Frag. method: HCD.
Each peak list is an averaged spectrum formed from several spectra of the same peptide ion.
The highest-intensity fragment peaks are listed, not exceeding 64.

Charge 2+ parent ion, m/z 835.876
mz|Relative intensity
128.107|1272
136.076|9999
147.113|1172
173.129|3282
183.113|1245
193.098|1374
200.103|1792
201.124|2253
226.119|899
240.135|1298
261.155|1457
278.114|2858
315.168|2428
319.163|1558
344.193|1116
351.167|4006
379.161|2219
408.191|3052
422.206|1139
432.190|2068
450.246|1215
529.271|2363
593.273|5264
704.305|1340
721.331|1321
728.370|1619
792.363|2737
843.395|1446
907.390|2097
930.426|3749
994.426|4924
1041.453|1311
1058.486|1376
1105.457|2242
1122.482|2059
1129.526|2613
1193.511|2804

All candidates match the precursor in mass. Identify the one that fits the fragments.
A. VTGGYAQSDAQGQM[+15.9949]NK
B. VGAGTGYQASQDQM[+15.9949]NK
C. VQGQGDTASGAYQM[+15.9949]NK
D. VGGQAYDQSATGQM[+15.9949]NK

A; VTGGYAQSDAQGQM[+15.9949]NK. Per candidate, the matched b and y ions number 12 for A, 3 for B, 3 for C and 4 for D.

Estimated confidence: 99%
Assigned peaks: 147.113 is y1, 261.155 is y2, 408.191 is y3, 593.273 is y5, 721.331 is y6, 792.363 is y7, 907.390 is y8, 994.426 is y9, 1122.482 is y10, 1193.511 is y11, 201.124 is b2, 315.168 is b4, 344.193 is y3-CH4SO, 529.271 is y5-CH4SO, 704.305 is y6-NH3, 728.370 is y7-CH4SO, 843.395 is y8-CH4SO, 930.426 is y9-CH4SO, 1058.486 is y10-CH4SO, 1105.457 is y10-NH3, 1129.526 is y11-CH4SO, 183.113 is b2-H2O, 240.135 is b3-H2O, 173.129 is a2, 200.103 is internal AQ, 278.114 is internal GGY, 379.161 is internal TGGY, 136.076 is imm. Y